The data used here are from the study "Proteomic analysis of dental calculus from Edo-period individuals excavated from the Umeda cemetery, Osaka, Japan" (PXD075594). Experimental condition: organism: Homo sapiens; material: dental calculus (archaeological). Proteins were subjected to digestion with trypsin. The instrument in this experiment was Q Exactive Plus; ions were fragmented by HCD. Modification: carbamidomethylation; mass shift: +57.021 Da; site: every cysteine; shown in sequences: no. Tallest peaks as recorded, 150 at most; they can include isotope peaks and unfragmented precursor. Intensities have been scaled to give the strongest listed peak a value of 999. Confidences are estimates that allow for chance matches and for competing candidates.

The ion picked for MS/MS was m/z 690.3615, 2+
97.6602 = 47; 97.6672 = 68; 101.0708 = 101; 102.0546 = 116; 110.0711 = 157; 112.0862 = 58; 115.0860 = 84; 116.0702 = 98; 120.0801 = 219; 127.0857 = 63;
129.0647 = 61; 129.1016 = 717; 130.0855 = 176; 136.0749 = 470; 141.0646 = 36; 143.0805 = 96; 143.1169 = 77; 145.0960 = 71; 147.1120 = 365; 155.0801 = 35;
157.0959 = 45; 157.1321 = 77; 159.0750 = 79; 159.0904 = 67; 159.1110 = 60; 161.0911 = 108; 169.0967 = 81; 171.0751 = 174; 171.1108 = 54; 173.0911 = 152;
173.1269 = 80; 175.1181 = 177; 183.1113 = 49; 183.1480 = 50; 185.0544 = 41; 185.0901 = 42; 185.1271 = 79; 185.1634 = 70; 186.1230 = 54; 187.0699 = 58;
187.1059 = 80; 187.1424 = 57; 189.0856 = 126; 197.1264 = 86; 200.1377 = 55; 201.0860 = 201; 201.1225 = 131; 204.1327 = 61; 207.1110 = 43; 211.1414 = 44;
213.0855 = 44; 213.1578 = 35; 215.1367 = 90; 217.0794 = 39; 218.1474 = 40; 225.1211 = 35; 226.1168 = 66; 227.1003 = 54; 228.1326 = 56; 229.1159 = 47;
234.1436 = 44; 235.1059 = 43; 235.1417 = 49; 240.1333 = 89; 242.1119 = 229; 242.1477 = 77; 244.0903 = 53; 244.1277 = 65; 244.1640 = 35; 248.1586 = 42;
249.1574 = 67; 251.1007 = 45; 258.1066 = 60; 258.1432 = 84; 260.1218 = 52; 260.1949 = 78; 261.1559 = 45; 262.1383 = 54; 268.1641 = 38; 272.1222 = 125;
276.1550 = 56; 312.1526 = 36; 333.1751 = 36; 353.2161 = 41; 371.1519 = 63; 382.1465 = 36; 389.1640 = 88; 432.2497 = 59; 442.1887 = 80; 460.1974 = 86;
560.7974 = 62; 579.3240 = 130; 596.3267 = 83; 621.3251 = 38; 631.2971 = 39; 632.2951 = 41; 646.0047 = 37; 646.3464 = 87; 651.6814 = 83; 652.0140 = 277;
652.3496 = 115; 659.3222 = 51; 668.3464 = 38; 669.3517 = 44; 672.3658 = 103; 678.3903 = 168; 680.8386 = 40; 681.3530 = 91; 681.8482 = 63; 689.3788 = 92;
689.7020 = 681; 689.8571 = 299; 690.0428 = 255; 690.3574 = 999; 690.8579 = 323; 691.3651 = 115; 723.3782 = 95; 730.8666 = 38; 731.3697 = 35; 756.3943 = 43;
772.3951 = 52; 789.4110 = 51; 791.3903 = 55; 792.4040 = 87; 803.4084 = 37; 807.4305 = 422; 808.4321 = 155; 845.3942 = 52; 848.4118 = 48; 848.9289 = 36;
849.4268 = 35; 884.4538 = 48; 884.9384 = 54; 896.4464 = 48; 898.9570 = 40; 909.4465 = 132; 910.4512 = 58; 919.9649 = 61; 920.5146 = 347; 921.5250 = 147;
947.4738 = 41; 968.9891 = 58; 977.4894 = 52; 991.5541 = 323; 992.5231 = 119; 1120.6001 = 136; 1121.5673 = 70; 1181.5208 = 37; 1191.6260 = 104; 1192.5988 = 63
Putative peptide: STAEAIEVFREK (99%)
Mods: none
Formula: C60H98N16O21
Explained intensity: 43%
Bond coverage: 10 of 11
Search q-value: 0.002
Measured neutral mass: 1378.708 Da
Residues the ladder does not order: S1-T2
Matched peaks: imm. E 102.0546, imm. R-NH3 112.0862, imm. F 120.0801, y1-H2O 129.1016, y1-NH3 130.0855, y1 147.1120, a2 161.0911, b2-H2O 171.0751, b2 189.0856, b3-H2O 242.1119, y2-H2O 258.1432, b3 260.1218, internal AEA 272.1222, y2 276.1550, b4-H2O 371.1519, b4 389.1640, y3 432.2497, b5-H2O 442.1887, b5 460.1974, y9++ 560.7974, y4 579.3240, y10++ 596.3267, y5 678.3903, precursor-H2O++ 681.3530, precursor-H2O++ isotope 681.8482, precursor++ 690.3574, precursor++ isotope 690.8579, precursor++ 2nd isotope 691.3651, y6-H2O 789.4110, y6 807.4305, y6 isotope 808.4321, y7 920.5146, y7 isotope 921.5250, y8 991.5541, y9 1120.6001, y10 1191.6260